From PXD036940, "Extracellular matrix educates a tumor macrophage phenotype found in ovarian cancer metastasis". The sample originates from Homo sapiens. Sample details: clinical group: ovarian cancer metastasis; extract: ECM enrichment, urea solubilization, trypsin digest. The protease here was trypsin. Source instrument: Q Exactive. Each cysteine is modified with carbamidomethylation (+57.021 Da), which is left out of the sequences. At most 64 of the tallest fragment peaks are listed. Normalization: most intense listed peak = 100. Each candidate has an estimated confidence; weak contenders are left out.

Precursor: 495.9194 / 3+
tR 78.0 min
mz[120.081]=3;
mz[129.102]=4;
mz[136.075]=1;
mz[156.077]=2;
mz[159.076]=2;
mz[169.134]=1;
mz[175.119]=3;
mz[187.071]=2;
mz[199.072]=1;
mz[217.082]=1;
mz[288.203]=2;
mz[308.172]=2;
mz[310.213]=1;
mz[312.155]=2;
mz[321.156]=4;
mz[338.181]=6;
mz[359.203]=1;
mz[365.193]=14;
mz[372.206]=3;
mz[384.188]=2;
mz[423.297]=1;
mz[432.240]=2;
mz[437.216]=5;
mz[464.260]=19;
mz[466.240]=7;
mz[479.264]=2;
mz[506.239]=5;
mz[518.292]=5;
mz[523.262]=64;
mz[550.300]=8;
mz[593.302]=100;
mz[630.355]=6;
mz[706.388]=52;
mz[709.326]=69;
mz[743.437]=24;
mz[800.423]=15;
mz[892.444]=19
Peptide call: [Carbamyl]-IAHVELADAGQYR [90%]
Modifications: carbamylation on the N-terminus
Theoretical neutral mass: 1484.7372 Da
Mass error: -0.6 ppm
Explained intensity: 83%
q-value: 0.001
Protein's organism: Homo sapiens
Residues the ladder does not order: I1-H3
Interpreted peaks: y1 (175.119); y2 (338.181); y3 (466.240); y4 (523.262); y6 (709.326); b3 (365.193); b4 (464.260); b5 (593.302); b6 (706.388); b8 (892.444); y2-NH3 (321.156); y4-NH3 (506.239); a1 (129.102); internal AD-CO (159.076); internal AD (187.071); internal AHV (308.172); internal AHVE (437.216); internal HVEL (479.264); Imm-Y (136.075)